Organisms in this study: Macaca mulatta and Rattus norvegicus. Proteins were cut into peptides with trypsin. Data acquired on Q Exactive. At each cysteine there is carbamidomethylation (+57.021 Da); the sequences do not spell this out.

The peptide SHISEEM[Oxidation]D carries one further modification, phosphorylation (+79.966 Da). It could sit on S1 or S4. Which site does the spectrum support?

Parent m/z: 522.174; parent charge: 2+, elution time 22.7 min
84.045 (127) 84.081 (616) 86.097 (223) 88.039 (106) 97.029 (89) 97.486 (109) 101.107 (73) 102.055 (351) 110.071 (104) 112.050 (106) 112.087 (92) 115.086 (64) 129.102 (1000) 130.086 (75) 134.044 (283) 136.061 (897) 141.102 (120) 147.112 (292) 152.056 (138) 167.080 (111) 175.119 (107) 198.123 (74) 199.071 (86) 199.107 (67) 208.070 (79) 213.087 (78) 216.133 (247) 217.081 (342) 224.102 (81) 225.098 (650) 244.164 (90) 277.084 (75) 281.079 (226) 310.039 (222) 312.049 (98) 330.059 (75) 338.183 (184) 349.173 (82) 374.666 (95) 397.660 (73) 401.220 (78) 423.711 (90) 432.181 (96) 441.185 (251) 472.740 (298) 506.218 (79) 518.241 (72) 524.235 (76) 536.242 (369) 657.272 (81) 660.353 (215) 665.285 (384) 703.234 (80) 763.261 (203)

Supporting ion data: b2 at 225.098 and b3 at 338.183. Fit: S4, not S1. The peptide is SHIS[Phospho]EEM[Oxidation]D; the site is S4.

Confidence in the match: 0.99
Assigned peaks: [(134.044, "y1"), (281.079, "y2"), (225.098, "b2"), (338.183, "b3"), (763.261, "b6"), (217.081, "y2-CH4SO"), (536.242, "b5-H3PO4"), (665.285, "b6-H3PO4"), (84.045, "imm(E-H2O)"), (86.097, "imm(L/I)"), (88.039, "imm(D)"), (102.055, "imm(E)"), (110.071, "imm(H)")]